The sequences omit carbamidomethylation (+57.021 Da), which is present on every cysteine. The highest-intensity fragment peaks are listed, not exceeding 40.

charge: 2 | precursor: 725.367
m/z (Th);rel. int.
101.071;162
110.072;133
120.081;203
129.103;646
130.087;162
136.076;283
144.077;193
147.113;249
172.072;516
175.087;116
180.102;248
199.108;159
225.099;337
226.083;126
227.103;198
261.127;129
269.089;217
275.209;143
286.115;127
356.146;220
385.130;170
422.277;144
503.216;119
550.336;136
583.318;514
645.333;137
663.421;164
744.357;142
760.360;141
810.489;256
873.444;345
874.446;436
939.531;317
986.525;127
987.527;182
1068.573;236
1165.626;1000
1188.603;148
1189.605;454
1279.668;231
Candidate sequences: {"(ac)-QNPEEFLQFKK": 0.90}
Modifications: acetylation on the N-terminus | Intensity explained: 51% | Backbone bonds with an ion: 10 of 10 | Neutral mass: 1448.719 Da
Fragment annotation:
1165.626,y9
129.103,y1-H2O
583.318,y9^2+
939.531,y7
810.489,y6
147.113,y1
1068.573,y8
1279.668,y10
356.146,int(PEE)
120.081,imm. F
663.421,y5
130.087,y1-NH3
101.071,imm. Q
422.277,y3
275.209,y2
744.357,int(PEEFLQ)
550.336,y4
503.216,int(PEEF)

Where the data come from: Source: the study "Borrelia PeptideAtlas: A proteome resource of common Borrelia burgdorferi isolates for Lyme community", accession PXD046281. In terms of species, the sample is from Borreliella burgdorferi. Conditions of this sample: run type: fraction series; strain: B31-5A4; extract: total proteome, high pH reversed-phase fractionation; fraction: fraction 1.